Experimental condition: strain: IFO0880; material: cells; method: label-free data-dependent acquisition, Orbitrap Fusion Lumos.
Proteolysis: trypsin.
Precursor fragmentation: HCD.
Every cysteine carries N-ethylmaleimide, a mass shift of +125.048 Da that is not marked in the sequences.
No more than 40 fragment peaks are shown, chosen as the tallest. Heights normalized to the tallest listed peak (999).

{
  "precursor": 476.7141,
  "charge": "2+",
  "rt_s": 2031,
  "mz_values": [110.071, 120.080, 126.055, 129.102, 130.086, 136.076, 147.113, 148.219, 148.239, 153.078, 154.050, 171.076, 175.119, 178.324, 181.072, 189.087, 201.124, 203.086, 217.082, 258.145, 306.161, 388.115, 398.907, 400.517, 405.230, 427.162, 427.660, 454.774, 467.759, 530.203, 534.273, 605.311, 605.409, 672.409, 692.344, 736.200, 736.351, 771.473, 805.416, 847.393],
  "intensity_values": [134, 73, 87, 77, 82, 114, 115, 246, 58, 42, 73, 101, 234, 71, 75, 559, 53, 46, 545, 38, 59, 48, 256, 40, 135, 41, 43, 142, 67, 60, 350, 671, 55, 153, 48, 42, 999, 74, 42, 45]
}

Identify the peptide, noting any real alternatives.
SEMAEVMR
Confidence: very strong

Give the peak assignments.
y1 at 175.119 | a2 at 189.087 | internal-MA at 203.086 | b2 at 217.082 | y2 at 306.161 | y3 at 405.230 | y4 at 534.273 | y5 at 605.311 | y6 at 736.351

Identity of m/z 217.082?
You are looking at b2 at m/z 217.082, which corresponds to the first 2 residues (SE), charge 1+.